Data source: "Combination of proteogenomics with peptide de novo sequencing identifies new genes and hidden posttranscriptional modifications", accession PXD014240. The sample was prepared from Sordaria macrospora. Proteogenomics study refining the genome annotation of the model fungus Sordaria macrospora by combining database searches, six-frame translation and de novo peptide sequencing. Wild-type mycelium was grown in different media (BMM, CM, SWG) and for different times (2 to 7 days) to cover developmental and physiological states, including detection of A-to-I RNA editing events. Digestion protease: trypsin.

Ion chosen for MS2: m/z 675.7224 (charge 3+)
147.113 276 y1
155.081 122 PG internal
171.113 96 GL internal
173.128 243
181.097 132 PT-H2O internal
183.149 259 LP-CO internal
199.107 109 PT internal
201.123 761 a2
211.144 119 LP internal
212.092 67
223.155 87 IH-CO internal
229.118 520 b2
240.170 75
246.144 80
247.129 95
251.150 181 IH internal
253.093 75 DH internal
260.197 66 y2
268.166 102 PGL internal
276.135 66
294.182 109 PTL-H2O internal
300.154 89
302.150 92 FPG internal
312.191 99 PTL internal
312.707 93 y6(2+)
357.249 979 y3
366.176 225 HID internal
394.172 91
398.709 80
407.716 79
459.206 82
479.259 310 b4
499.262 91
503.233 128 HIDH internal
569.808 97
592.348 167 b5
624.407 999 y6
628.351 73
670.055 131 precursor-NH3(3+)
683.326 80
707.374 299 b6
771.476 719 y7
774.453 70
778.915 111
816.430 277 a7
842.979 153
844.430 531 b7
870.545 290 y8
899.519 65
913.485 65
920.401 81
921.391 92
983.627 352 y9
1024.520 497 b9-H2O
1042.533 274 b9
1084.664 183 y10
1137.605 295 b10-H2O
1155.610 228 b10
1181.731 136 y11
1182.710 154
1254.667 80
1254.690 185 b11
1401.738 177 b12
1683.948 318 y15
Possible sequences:
* DLIHIDHPTLVFPGLPIK	99%
Modified residues: none | Elemental formula: C97H153N23O24 | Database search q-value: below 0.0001 | Measured neutral mass: 2024.145 Da | Order not shown by the fragments: D1-L2, P13-L15